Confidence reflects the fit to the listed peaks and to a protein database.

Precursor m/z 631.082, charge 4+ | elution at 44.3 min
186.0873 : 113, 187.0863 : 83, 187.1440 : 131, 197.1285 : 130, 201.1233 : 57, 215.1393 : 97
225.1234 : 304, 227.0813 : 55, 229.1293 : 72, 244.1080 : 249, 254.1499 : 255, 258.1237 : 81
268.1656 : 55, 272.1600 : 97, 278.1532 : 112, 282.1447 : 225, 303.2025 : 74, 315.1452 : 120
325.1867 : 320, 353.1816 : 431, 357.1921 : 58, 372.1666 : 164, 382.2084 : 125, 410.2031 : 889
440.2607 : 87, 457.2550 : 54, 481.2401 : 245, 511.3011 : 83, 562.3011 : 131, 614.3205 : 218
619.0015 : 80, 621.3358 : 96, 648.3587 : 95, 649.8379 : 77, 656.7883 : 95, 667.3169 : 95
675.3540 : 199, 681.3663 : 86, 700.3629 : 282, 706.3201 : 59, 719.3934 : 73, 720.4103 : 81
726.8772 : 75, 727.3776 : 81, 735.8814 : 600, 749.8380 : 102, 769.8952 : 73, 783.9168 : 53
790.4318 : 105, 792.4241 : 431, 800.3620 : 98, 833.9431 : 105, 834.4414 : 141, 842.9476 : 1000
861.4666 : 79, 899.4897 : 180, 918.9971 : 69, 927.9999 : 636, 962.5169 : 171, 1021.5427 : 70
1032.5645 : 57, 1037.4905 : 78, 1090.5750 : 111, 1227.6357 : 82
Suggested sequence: [-17.0265]-QLGAGAWGITLATAHQTAAAHAHGVK
Posterior probability: 0.99
PTMs: cyclisation to pyroglutamate on the N-terminus
Elemental formula: C112H173N35O32
Calculated monoisotopic mass: 2520.2986 Da
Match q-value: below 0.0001
Observed mass: 2520.299 Da
Stretches of unproven order: Q1-L2, G24-K26
Fragment assignments:
m/z 186.0873: int GAG
m/z 187.1440: int IT-28
m/z 197.1285: a2
m/z 215.1393: int IT
m/z 225.1234: b2
m/z 244.1080: int WG
m/z 254.1499: a3
m/z 258.1237: int AW
m/z 272.1600: int GIT
m/z 282.1447: b3
m/z 303.2025: y3
m/z 315.1452: int GAW
m/z 325.1867: a4
m/z 353.1816: b4
m/z 357.1921: int WGI
m/z 372.1666: int GAWG
m/z 382.2084: a5
m/z 410.2031: b5
m/z 440.2607: y4
m/z 481.2401: b6
m/z 511.3011: y5
m/z 562.3011: y17(3+)
m/z 614.3205: y12(2+)
m/z 619.0015: y19(3+)
m/z 648.3587: y6
m/z 649.8379: y13(2+)
m/z 667.3169: b7
m/z 700.3629: y14(2+)
m/z 719.3934: y7
m/z 726.8772: y15-18(2+)
m/z 727.3776: y15-18(2+)+i
m/z 735.8814: y15(2+)
m/z 783.9168: y16-17(2+)
m/z 790.4318: y8
m/z 792.4241: y16(2+)
m/z 833.9431: y17-18(2+)
m/z 834.4414: y17-17(2+)
m/z 842.9476: y17(2+)
m/z 861.4666: y9
m/z 899.4897: y18(2+)
m/z 918.9971: y19-18(2+)
m/z 927.9999: y19(2+)
m/z 962.5169: y10
m/z 1090.5750: y11
m/z 1227.6357: y12

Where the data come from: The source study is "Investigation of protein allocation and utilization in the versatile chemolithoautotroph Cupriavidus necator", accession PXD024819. Taxon: Cupriavidus necator H16. Conditions of this sample: strain: H16 (DSM 428); genome: GCA_000009285.2; material: whole cells; setting: chemostat steady state; medium: minimal medium, ammonium limitation (fructose carbon source); dilution rate: 0.20 per hour. Proteins were digested with trypsin. The fragmentation method was HCD, and the measurements were made on Q Exactive HF.